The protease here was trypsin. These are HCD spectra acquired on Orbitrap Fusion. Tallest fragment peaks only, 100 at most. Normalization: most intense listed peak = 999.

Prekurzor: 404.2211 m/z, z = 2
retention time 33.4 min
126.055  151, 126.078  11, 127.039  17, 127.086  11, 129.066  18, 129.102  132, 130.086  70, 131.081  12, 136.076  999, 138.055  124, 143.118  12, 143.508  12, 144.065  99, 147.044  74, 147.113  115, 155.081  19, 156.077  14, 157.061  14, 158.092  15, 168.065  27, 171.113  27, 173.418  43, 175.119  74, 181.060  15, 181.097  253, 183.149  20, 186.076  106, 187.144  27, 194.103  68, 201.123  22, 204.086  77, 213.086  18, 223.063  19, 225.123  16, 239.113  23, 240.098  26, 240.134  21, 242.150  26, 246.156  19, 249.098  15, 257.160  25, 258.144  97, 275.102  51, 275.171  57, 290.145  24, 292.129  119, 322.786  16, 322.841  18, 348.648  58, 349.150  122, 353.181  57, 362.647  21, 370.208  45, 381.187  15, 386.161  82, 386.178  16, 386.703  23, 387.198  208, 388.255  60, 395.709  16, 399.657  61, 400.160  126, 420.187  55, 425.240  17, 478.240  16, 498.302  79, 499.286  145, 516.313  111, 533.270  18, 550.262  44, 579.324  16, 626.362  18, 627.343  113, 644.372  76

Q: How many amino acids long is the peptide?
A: 7 residues.

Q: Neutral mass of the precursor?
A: The expression (m/z − 1.00728) × 2 evaluates to 806.428 Da.

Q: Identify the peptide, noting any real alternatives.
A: YGAQLQK (0.99)

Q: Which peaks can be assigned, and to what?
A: 147.113 y1 +K, 275.171 y2 +Q, 388.255 y3 +L, 516.313 y4 +Q, 644.372 y6 +GA, 292.129 b3 +YGA, 420.187 b4 +Q, 533.270 b5 +L, 129.102 y1-H2O, 130.086 y1-NH3, 257.160 y2-H2O, 258.144 y2-NH3, 498.302 y4-H2O, 499.286 y4-NH3, 627.343 y6-NH3, 395.709 precursor-NH3++, 129.066 int. GA, 242.150 int. QL, 370.208 int. QLQ, 136.076 Imm-Y

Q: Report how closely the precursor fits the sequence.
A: Referenced to the computed m/z of 404.2216, the error is -1.2 ppm.

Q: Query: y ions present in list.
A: y1, y2, y3, y4 and y6.